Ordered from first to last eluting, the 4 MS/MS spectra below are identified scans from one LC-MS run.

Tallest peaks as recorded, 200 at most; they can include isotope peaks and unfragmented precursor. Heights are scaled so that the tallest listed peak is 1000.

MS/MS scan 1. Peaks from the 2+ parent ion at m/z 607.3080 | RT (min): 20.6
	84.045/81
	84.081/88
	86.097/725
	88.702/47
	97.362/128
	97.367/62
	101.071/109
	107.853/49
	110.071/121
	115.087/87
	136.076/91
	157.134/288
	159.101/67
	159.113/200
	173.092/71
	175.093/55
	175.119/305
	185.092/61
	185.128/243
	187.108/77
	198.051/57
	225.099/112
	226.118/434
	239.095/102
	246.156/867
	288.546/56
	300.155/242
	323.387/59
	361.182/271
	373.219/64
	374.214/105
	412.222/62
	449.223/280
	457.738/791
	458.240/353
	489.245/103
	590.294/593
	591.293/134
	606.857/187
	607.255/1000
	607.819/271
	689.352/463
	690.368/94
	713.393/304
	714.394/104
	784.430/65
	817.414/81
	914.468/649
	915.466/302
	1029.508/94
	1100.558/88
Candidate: LADPQVTDQAR (highly likely)
Chemical formula: C50H84N16O19
Mass error: -6.9 ppm
Matched intensity: 63%
Annotated peaks: y2 = 246.156; y8++ = 457.738; Imm-L/I = 86.097; y8 = 914.468; y5 = 590.294; y6 = 689.352; int. PQ = 226.118; y8++ iso1 = 458.240; y1 = 175.119; y8 iso1 = 915.466; a2 = 157.134; y8-NH3++ = 449.223; b2 = 185.128; b3 = 300.155; y5 iso1 = 591.293; Imm-Q = 101.071; y3 = 374.214; y4 = 489.245; y7 = 817.414; Imm-Q-NH3 = 84.045

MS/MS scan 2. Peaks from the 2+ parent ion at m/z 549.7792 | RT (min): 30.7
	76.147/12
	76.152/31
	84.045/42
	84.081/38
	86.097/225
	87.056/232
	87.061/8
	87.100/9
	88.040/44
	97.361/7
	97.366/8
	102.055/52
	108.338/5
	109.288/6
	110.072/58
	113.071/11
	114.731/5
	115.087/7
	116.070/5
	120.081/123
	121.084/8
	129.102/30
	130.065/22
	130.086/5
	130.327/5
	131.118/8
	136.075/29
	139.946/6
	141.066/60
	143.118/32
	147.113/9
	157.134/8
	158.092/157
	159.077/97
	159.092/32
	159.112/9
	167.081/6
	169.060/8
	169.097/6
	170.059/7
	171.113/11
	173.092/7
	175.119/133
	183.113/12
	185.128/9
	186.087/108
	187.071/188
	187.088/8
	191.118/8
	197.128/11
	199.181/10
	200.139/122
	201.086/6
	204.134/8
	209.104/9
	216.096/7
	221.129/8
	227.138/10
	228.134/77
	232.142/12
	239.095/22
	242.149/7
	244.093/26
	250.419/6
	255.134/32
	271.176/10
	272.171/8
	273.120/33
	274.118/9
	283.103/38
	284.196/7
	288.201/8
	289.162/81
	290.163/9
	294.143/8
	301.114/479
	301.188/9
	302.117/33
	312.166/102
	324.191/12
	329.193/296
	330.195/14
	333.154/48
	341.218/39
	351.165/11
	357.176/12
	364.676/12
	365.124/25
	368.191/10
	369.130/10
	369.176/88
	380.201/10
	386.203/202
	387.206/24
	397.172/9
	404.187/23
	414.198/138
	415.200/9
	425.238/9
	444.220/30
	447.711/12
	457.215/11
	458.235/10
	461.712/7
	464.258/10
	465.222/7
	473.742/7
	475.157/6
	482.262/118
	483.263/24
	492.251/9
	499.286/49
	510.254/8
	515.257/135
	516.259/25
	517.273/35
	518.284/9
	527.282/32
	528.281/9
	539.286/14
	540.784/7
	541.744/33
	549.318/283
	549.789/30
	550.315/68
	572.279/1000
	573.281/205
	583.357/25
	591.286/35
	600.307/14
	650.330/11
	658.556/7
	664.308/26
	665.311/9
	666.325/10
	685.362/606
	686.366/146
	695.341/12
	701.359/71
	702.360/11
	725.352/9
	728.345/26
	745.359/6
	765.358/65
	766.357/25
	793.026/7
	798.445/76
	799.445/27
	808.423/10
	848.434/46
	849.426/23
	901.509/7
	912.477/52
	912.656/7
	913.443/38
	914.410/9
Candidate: GENLLGGEPGR (almost certain)
Chemical formula: C45H75N15O17
Mass error: -2.4 ppm
Matched intensity: 67%
Annotated peaks: y6 = 572.279; y7 = 685.362; b3 = 301.114; y3 = 329.193; Imm-N = 87.056; Imm-L/I = 86.097; y6 iso1 = 573.281; a4 = 386.203; b2 = 187.071; y1-NH3 = 158.092; y7 iso1 = 686.366; b4 = 414.198; y5 = 515.257; y1 = 175.119; int. NL-CO = 200.139; y3-NH3 = 312.166; a2 = 159.077; int. NL = 228.134; y8 = 798.445; Imm-E = 102.055; a5 = 499.286; Imm-E-H2O = 84.045; int. NLL = 341.218; b3-H2O = 283.103; b3 iso1 = 302.117; a3 = 273.120; b5 = 527.282; int. LG-CO = 143.118; y8 iso1 = 799.445; int. EN = 244.093; y5 iso1 = 516.259; a4 iso1 = 387.206; y3 iso1 = 330.195; y2 = 232.142; int. ENL = 357.176; int. LG = 171.113; y4 = 458.235; b4-NH3 = 397.172; b4 iso1 = 415.200; b5 iso1 = 528.281; Imm-L/I iso1 = 87.100; b2-H2O = 169.060; b5-NH3 = 510.254; int. EN-CO = 216.096; int. LLG = 284.196

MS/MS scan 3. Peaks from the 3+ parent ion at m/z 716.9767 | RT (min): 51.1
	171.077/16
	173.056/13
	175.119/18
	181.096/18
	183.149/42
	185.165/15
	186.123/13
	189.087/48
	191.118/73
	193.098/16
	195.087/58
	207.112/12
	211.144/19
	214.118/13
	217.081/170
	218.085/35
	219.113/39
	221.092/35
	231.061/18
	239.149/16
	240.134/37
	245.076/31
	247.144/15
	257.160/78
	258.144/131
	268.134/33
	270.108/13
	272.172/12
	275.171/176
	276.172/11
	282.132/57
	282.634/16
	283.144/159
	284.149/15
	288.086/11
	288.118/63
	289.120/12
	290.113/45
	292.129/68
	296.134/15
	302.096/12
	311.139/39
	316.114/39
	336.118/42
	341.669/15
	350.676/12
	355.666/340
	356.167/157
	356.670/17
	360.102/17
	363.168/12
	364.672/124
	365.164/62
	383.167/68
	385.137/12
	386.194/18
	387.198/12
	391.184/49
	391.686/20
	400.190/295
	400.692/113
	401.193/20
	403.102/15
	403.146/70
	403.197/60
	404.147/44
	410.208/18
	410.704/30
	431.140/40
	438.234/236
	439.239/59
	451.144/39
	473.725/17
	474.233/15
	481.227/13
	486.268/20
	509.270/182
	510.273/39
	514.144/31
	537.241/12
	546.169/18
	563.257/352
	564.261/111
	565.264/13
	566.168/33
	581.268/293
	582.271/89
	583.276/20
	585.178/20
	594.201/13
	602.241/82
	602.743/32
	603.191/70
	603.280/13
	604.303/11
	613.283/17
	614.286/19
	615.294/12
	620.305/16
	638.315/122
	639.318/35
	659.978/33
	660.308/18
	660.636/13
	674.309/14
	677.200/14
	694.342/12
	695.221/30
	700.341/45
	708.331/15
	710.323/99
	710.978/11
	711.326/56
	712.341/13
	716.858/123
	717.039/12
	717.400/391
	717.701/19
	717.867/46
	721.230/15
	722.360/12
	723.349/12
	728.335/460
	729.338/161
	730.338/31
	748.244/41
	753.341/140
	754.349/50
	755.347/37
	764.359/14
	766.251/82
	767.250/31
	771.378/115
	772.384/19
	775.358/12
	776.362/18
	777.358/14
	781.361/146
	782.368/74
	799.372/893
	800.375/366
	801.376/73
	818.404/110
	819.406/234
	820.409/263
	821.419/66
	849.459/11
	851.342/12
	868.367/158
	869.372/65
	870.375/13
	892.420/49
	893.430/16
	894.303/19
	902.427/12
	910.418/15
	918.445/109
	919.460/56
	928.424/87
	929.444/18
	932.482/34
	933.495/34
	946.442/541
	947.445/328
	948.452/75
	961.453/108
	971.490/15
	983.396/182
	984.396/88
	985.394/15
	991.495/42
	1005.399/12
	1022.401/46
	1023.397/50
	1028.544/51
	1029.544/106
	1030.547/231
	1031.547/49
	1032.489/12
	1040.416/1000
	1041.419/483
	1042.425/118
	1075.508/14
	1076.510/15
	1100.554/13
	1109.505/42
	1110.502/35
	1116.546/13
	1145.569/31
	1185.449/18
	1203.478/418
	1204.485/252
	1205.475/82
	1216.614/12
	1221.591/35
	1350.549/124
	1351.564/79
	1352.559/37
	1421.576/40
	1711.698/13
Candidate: HGTSPTFAFYGDDDEAYQK (almost certain)
Chemical formula: C96H129N23O34
Mass error: +0.5 ppm
Matched intensity: 73%
Annotated peaks: y9 = 1040.416; b8 = 799.372; b9 = 946.442; y9 iso1 = 1041.419; b7 = 728.335; y10 = 1203.478; b8 iso1 = 800.375; b6-H2O = 563.257; b7-H2O++ = 355.666; b9 iso1 = 947.445; b8++ = 400.190; b6 = 581.268; y10 iso1 = 1204.485; y3 = 438.234; y8 = 983.396; y4 = 509.270; y2 = 275.171; b7 iso1 = 729.338; int. FY-CO = 283.144; y7 = 868.367; b7-H2O++ iso1 = 356.167; b8-H2O = 781.361; y6 = 753.341; y2-NH3 = 258.144; y11 = 1350.549; b7++ = 364.672; y5 = 638.315; y9 iso2 = 1042.425; a8 = 771.378; b8++ iso1 = 400.692; b6-H2O iso1 = 564.261; a9 = 918.445; b7-H2O = 710.323; b6 iso1 = 582.271; y8 iso1 = 984.396; b9-H2O = 928.424; y10++ = 602.241; y11 iso1 = 1351.564; y2-H2O = 257.160; b9 iso2 = 948.452; b8-H2O iso1 = 782.368; int. FA-CO = 191.118; b8 iso2 = 801.376; b4 = 383.167; int. YQ = 292.129; y7 iso1 = 869.372; y3 iso1 = 439.239; b2 = 195.087; b6-H2O++ = 282.132; b7-H2O iso1 = 711.326; y6 iso1 = 754.349; y9-NH3 = 1023.397; b8-H2O++ = 391.184; int. TS = 189.087; y9-H2O = 1022.401; a7 = 700.341; int. YGD = 336.118; b10 = 1109.505; y12 = 1421.576; int. DDEA = 431.140; int. FY = 311.139; int. YGDD = 451.144; int. FA = 219.113; int. DEA = 316.114; y4 iso1 = 510.273; y6 iso2 = 755.347; y11 iso2 = 1352.559; int. YG = 221.092; y5 iso1 = 639.318; b10 iso1 = 1110.502; y10++ iso1 = 602.743; int. DE = 245.076; b7 iso2 = 730.338; b8++ iso2 = 401.193; b8-H2O++ iso1 = 391.686; b6 iso2 = 583.276; a8 iso1 = 772.384; int. DD = 231.061; b7-H2O++ iso2 = 356.670; int. DDE = 360.102; b9++ = 473.725; int. TS-H2O = 171.077; int. YG-CO = 193.098; y5-H2O = 620.305; b6-H2O++ iso1 = 282.634; int. FY-CO iso1 = 284.149; y8 iso2 = 985.394; b3 = 296.134; int. GD = 173.056; b6-H2O iso2 = 565.264; b16 = 1711.698; y7 iso2 = 870.375; int. AYQ = 363.168; y7-NH3 = 851.342; p-H2O+++ = 710.978; y2 iso1 = 276.172
Probable second peptide in the scan: TDADPLPGSMEGLK (2+, m/z 715.85): b2 = 217.081; b3 = 288.118; b4 = 403.146; b6 = 613.283; y8 = 818.404; y10 = 1028.544

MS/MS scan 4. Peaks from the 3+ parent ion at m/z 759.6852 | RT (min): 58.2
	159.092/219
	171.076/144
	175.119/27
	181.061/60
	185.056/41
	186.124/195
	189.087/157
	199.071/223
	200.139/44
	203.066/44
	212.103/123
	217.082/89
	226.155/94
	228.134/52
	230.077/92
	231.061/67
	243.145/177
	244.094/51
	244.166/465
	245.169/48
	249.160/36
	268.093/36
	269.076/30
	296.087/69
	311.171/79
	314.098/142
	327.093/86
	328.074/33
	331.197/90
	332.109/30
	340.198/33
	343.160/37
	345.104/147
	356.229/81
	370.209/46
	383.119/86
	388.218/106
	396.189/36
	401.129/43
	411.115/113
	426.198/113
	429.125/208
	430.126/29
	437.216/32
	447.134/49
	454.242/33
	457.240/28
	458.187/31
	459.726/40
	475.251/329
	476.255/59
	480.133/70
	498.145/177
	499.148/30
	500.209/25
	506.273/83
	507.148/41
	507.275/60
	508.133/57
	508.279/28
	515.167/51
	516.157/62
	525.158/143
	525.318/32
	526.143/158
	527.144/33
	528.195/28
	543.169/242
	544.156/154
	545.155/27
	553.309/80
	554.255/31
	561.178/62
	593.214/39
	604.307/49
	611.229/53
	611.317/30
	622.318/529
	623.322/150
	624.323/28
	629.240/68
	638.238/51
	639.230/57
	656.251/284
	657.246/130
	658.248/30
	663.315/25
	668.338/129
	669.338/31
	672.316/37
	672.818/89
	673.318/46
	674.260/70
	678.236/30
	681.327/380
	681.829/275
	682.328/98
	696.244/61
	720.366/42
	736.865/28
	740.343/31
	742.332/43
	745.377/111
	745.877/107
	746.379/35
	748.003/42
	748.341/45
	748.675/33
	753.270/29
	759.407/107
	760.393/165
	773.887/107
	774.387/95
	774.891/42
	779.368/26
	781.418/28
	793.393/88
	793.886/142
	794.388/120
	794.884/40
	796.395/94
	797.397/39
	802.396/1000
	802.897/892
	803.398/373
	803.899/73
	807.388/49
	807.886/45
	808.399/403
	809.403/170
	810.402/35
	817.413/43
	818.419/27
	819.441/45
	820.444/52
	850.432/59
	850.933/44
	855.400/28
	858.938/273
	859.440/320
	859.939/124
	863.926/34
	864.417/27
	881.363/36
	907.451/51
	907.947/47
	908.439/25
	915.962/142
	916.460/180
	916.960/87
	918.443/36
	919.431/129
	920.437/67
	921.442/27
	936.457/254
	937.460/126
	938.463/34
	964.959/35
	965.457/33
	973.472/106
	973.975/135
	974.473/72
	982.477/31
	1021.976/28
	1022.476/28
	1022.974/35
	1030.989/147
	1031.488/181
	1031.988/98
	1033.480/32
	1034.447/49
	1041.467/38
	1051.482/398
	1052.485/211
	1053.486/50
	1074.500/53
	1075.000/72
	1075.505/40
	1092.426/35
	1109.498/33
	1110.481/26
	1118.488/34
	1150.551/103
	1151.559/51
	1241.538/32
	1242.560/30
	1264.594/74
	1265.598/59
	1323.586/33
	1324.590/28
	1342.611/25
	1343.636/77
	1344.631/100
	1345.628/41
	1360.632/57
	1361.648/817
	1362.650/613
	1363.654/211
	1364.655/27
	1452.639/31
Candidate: ESDDNLGGKPNVDQWFSGSPK (almost certain)
Chemical formula: C98H145N27O36
Mass error: -0.3 ppm
Matched intensity: 79%
Annotated peaks: y15++ = 802.396; y15++ iso1 = 802.897; y12 = 1361.648; y12 iso1 = 1362.650; y6 = 622.318; y2 = 244.166; y7 = 808.399; y9 = 1051.482; y12++ = 681.327; y15++ iso2 = 803.398; y5 = 475.251; y16++ iso1 = 859.440; b6-H2O = 656.251; y12++ iso1 = 681.829; y16++ = 858.938; y8 = 936.457; b5-H2O = 543.169; b2-H2O = 199.071; Imm-W = 159.092; y9 iso1 = 1052.485; y12 iso2 = 1363.654; b4-H2O = 429.125; int. GK = 186.124; y19++ iso1 = 1031.488; y17++ iso1 = 916.460; int. GGK = 243.145; y7 iso1 = 809.403; a2 = 189.087; b5-NH3 = 544.156; y6 iso1 = 623.322; int. DDN = 345.104; y19++ = 1030.989; y15-NH3++ = 793.886; y17++ = 915.962; b3-H2O = 314.098; y18++ iso1 = 973.975; y8-NH3 = 919.431; y8 iso1 = 937.460; y16++ iso2 = 859.939; int. PN = 212.103; y15-NH3++ iso1 = 794.388; int. PNVD = 426.198; y13++ = 745.377; y14++ = 773.887; y13++ iso1 = 745.877; y18++ = 973.472; y4 = 388.218; y10 = 1150.551; y12-NH3 = 1344.631; y19++ iso2 = 1031.988; y12++ iso2 = 682.328; y14++ iso1 = 774.387; y2-H2O = 226.155; int. DN = 230.077; y3 = 331.197; b2 = 217.082; y12-NH3++ = 672.818; y15-H2O++ = 793.393; y17++ iso2 = 916.960; int. LGGK = 356.229; int. PNV = 311.171; y12-H2O = 1343.636; y11 = 1264.594; y15++ iso3 = 803.899; y18++ iso2 = 974.473; y20++ iso1 = 1075.000; b6 = 674.260; int. DD = 231.061; y8-NH3 iso1 = 920.437; b5 = 561.178; y5 iso1 = 476.255; y16-NH3++ = 850.432; y11 iso1 = 1265.598; y20++ = 1074.500; int. NL = 228.134; int. DQ = 244.094; y10 iso1 = 1151.559; y17-NH3++ = 907.451; y9 iso2 = 1053.486; y6-H2O = 604.307; y9-NH3 = 1034.447; b4 = 447.134; y2 iso1 = 245.169; y17-NH3++ iso1 = 907.947; y4-H2O = 370.209; y12-NH3++ iso1 = 673.318; int. SD = 203.066; int. NL-CO = 200.139; y16-NH3++ iso1 = 850.933; y14++ iso2 = 774.891; y12-NH3 iso1 = 1345.628; int. SD-H2O = 185.056; y20++ iso2 = 1075.505; y15-NH3++ iso2 = 794.884; y8-H2O++ = 459.726; int. DNL = 343.160; y12-H2O++ = 672.316; y7-NH3++ = 396.189; y8-H2O = 918.443; y13++ iso2 = 746.379; y19-H2O++ iso2 = 1022.974; y18-NH3++ = 964.959; y7 iso2 = 810.402; y8 iso2 = 938.463; int. KPN = 340.198; b13-H2O = 1323.586; y18-NH3++ iso1 = 965.457; y9-H2O = 1033.480; int. PNVDQ = 554.255; int. DDNL = 458.187; b3 = 332.109; b4-H2O iso1 = 430.126; y5-H2O = 457.240; y13-NH3++ = 736.865; b13-H2O iso1 = 1324.590; y19-H2O++ = 1021.976; y19-H2O++ iso1 = 1022.476; y6 iso2 = 624.323; y8-NH3 iso2 = 921.442; b5-NH3 iso1 = 545.155; y12 iso3 = 1364.655

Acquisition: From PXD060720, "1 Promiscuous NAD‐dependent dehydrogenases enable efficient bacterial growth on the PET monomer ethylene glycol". Organism of origin: Paracoccus denitrificans SD1. The sample: material: cells. Cleaved with trypsin. Instrument used: Orbitrap Exploris 480. Fragmentation used: HCD.